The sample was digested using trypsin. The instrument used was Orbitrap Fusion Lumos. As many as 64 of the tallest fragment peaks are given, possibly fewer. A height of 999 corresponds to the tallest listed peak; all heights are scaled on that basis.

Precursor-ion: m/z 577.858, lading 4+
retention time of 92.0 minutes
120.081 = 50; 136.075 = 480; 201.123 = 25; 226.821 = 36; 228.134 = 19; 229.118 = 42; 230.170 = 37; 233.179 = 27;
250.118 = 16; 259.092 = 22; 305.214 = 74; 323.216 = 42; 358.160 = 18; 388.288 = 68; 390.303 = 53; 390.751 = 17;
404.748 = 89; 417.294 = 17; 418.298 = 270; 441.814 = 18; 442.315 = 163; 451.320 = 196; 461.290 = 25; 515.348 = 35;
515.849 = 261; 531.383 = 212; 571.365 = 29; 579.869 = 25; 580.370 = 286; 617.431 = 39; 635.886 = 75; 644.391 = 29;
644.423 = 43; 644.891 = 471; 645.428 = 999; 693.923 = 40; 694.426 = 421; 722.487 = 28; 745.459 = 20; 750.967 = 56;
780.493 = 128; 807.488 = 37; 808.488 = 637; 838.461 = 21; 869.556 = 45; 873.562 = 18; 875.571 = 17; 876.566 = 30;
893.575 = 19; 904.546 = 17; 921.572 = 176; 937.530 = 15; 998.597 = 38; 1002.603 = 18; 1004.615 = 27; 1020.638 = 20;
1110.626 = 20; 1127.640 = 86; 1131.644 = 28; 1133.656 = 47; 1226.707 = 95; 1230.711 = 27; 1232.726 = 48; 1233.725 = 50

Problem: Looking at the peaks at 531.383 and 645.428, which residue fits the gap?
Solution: With a residue mass of 114.043, asparagine (N) matches the gap of 114.045.

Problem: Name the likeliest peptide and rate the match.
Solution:
- (tmtpro)-LINYLVEEFK(tmtpro)K(tmtpro): 0.99

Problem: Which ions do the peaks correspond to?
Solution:
120.081 immonium F
136.075 immonium Y
201.123 VE-CO internal
228.134 IN internal
229.118 VE internal
259.092 EE internal
305.214 intact tag
358.160 VEE internal
390.303 a1
418.298 b1
442.315 y2^2
451.320 y1
515.849 y3^2
531.383 b2
571.365 y4-H2O^2
580.370 y4^2
617.431 a3
635.886 y5-H2O^2
644.891 y5^2
645.428 b3
694.426 y6^2
750.967 y7^2
780.493 a4
808.488 b4
838.461 EEFK(tmtpro) internal
893.575 a5
904.546 b5-NH3
921.572 b5
1020.638 b6

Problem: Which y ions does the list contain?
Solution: y1, y2, y3, y4, y5, y6 and y7.

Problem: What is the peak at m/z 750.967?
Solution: m/z 750.967 is identified as y7^2, representing the last 7 residues (LVEEFKK), charge 2+.

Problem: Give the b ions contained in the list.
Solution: b1, b2, b3, b4, b5 and b6.

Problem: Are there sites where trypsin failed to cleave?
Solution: The sequence shows 1: after K10.